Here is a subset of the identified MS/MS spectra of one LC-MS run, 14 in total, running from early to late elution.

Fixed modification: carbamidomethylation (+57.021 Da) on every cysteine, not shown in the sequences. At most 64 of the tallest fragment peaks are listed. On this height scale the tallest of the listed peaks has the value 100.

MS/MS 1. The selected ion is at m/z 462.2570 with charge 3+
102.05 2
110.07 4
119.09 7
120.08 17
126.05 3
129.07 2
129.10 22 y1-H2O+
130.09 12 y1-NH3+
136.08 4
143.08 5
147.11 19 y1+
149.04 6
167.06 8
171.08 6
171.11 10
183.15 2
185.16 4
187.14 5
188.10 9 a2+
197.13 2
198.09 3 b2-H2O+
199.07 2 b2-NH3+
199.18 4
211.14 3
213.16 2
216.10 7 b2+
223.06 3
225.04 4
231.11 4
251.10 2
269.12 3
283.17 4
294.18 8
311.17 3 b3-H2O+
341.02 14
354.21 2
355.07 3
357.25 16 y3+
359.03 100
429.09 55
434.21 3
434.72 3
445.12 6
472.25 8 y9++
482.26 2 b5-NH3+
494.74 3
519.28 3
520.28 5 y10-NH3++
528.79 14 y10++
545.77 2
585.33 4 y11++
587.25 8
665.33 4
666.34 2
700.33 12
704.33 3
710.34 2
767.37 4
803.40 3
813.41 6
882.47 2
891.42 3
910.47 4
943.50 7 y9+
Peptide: NTILGNGSRDPLK - 0.90

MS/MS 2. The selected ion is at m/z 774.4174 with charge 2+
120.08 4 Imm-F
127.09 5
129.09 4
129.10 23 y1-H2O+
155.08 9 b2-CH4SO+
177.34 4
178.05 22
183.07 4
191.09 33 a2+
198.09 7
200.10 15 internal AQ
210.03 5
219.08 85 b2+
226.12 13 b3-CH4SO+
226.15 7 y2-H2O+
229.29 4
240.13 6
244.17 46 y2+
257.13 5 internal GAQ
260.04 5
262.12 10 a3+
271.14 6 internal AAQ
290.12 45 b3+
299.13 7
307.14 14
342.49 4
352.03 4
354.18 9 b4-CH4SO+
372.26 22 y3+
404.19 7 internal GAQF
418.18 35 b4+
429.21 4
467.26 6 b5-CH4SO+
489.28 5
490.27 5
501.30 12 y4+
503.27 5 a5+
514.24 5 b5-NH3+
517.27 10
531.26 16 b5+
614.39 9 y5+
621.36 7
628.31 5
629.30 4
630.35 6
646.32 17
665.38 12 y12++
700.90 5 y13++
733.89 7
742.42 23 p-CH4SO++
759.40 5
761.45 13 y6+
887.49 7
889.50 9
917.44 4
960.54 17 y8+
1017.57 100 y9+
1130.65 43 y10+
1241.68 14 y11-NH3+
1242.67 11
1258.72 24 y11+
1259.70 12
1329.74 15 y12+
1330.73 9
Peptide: M[Oxidation]AAQIGAQFLEKPK - 0.99

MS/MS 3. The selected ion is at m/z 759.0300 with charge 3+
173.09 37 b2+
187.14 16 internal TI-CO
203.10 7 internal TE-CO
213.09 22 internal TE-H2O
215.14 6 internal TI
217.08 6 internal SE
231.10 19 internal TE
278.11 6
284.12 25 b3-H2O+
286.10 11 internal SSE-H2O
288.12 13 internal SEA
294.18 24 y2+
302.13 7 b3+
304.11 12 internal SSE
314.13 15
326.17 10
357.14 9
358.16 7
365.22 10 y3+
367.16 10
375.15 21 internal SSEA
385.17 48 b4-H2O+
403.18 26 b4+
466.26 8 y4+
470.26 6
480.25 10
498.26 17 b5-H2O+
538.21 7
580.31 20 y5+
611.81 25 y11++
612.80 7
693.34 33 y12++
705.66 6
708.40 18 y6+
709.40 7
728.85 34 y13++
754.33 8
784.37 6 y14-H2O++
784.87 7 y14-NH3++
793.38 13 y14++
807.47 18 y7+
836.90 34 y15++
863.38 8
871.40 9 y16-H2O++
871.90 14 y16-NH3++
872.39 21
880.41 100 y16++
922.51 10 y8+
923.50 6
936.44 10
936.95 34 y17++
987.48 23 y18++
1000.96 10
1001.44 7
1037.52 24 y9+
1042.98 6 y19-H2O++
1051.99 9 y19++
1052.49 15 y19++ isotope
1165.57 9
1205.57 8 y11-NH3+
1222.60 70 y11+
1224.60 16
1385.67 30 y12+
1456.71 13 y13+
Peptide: ATETISSEAYGQDDVKNTAFK - 0.99

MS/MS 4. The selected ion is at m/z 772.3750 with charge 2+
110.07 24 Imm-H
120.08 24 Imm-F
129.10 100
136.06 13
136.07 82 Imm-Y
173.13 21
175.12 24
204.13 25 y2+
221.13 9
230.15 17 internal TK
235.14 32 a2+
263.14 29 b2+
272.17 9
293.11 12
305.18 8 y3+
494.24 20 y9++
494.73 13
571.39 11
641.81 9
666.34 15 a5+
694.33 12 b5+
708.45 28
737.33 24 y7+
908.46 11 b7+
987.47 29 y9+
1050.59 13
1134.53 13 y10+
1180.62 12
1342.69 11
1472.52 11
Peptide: YVFFHITDDTTKG - 0.99

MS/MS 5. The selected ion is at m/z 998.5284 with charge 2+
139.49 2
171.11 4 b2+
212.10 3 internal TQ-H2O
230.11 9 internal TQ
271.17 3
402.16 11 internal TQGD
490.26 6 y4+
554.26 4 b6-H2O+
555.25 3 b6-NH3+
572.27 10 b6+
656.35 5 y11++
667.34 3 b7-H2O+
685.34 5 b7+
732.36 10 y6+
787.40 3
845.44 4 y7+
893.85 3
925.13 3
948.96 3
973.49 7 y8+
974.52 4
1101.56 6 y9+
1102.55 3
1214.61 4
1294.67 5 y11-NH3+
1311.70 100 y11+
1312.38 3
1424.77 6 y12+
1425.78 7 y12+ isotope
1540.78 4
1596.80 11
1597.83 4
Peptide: AVTQGDIPLQQINQSVER - 0.90

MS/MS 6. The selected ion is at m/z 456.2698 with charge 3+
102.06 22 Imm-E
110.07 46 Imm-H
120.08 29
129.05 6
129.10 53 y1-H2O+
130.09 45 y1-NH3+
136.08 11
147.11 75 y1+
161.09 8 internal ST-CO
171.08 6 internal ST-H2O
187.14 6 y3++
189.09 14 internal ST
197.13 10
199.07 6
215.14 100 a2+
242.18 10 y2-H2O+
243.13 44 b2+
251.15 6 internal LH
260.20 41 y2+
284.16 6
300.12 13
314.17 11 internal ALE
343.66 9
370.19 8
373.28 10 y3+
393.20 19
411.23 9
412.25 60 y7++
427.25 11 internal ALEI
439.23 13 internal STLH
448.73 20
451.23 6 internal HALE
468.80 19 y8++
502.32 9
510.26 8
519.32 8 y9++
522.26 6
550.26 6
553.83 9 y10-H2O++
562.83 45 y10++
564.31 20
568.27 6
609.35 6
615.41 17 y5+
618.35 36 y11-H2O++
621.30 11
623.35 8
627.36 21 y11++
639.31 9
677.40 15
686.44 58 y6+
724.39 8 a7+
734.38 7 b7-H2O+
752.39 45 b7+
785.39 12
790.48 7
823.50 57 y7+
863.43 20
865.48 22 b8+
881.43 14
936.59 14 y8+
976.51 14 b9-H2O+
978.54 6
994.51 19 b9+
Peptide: LESTLHALEILK - 0.99

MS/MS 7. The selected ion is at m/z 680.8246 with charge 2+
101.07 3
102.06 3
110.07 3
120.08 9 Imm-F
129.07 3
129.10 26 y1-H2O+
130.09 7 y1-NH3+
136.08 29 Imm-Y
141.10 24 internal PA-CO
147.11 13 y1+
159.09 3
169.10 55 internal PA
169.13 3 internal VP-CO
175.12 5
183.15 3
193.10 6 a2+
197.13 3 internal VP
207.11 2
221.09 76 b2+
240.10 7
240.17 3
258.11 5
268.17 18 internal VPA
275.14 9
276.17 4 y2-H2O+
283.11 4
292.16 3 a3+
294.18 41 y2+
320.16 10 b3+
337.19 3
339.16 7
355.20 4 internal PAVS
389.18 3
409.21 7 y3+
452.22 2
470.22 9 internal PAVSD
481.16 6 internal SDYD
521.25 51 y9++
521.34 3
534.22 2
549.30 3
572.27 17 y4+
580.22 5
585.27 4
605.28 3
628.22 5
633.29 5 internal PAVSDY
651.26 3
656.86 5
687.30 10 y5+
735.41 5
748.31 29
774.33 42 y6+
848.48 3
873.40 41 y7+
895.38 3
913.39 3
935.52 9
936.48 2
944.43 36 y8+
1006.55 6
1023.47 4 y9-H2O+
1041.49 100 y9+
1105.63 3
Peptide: YGVPAVSDYDFK - 0.99

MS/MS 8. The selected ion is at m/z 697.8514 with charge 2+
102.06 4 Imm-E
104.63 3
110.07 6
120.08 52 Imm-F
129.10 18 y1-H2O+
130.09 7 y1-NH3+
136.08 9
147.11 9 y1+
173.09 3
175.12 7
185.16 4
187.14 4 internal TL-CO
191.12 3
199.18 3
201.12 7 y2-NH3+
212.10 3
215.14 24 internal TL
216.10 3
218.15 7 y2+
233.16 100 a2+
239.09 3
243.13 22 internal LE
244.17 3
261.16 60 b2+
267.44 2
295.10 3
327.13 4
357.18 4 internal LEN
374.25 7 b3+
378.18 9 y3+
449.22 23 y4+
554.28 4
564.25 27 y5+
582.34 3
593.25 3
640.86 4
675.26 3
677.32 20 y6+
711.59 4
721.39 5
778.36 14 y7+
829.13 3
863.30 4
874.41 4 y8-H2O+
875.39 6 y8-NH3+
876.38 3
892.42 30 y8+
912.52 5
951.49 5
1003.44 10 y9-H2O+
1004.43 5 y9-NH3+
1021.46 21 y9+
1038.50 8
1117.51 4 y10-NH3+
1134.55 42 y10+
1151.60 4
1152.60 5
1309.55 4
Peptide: FILENTLDACAK - 0.99

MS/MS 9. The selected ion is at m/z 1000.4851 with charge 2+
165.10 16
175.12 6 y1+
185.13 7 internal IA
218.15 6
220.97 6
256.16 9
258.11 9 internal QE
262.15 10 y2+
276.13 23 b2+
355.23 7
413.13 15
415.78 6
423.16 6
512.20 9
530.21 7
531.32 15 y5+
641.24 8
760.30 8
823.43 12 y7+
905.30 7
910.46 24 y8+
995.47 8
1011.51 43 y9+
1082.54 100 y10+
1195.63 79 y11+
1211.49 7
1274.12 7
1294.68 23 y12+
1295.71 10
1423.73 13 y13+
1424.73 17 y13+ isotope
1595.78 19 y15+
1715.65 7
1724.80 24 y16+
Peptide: FQEGDEVIATSYELGVSR - 0.99

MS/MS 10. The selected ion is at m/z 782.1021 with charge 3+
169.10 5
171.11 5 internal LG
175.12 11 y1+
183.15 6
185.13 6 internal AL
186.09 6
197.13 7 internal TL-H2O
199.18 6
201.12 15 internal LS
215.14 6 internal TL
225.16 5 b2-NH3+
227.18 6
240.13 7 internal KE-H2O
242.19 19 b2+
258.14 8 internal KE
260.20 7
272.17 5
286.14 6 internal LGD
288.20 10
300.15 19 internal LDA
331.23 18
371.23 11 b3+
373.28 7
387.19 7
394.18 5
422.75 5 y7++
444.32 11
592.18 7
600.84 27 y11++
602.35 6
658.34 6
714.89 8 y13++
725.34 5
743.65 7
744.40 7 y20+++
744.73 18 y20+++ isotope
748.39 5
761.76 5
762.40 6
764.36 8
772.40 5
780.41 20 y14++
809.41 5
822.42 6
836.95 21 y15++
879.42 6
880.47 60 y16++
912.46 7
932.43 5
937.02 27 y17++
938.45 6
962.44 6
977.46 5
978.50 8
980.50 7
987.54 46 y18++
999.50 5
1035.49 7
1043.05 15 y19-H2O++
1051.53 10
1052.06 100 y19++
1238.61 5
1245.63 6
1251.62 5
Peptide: LKETLSLMLDALGDREIAVTR - 0.99

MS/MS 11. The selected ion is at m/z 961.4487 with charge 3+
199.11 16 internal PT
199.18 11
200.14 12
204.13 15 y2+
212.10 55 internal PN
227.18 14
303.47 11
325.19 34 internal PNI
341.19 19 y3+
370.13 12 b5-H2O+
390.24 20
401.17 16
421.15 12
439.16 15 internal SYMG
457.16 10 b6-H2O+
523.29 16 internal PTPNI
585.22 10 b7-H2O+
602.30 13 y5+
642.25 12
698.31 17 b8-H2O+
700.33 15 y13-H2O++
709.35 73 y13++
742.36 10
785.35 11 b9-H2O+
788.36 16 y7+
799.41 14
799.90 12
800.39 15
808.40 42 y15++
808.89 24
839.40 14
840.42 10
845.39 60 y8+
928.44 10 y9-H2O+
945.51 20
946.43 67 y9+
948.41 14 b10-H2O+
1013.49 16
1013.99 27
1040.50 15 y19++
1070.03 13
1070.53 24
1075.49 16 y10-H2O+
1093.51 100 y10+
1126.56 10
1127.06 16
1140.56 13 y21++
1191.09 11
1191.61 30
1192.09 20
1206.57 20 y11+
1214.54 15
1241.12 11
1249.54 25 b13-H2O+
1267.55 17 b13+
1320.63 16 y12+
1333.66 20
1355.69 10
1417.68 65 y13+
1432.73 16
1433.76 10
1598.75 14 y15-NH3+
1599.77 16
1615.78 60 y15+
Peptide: GGTDGSQLSYMGLPTPNIFTGGENFHGK - 0.90

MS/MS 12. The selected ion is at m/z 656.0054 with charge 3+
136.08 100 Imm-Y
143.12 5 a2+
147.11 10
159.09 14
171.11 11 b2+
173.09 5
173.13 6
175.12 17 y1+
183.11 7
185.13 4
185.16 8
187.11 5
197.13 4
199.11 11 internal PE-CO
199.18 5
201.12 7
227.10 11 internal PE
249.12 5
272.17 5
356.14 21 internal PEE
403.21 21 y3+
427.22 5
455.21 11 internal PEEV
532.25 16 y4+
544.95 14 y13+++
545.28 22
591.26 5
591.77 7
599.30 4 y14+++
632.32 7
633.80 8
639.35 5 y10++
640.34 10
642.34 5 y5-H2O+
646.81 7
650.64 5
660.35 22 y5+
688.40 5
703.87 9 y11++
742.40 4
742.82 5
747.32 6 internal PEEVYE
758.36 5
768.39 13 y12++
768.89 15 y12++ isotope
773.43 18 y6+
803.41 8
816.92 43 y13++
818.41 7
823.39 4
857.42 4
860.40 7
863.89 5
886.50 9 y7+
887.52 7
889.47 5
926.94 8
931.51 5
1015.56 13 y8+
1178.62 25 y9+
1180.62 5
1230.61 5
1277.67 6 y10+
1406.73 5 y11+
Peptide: LGYPEEVYELLKEPMR - 0.99

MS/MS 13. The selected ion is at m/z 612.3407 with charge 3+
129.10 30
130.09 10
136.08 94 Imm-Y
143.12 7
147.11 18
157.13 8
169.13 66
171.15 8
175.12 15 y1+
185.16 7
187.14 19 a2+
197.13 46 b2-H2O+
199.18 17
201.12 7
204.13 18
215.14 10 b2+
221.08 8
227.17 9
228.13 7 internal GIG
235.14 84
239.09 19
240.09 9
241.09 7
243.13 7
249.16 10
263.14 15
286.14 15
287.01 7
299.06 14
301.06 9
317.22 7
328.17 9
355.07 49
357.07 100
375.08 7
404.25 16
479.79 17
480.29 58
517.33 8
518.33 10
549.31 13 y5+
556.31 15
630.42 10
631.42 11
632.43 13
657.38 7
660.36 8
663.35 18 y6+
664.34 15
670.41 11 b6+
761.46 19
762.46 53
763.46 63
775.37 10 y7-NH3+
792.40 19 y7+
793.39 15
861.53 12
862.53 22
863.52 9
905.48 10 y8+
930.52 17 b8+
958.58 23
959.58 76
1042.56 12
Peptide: TLDKVLPYLENGIGFR - 0.90

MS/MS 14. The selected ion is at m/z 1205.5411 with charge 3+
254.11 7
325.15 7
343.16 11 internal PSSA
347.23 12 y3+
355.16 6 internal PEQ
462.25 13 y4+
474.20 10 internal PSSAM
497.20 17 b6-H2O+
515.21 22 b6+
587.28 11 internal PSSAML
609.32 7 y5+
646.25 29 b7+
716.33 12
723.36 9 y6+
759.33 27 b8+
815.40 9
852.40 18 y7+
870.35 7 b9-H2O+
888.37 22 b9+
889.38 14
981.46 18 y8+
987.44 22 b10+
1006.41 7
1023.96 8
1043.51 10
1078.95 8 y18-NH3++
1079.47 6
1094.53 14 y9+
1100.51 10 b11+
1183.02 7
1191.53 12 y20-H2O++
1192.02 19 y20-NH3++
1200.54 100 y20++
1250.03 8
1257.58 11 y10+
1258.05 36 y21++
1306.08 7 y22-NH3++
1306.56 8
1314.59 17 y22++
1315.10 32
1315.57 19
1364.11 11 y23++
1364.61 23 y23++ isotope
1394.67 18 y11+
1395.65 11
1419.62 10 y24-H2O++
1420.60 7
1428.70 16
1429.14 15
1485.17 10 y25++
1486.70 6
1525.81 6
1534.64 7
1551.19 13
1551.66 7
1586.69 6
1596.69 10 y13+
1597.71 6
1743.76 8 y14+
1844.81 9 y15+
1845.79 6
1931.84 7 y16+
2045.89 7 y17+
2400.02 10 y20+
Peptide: GDPSSAMLEVLDPEQNSTFSDHYIEENFDLSK - 0.99

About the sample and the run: Species of origin: Bacillus atrophaeus ATCC 9372. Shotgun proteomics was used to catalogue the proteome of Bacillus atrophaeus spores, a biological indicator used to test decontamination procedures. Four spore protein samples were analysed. Sample conditions: strain: ATCC 9372; material: spores; extract: SDS-PAGE single band, trypsin digest. Proteins were subjected to digestion with trypsin. Acquisition instrument: Q Exactive HF.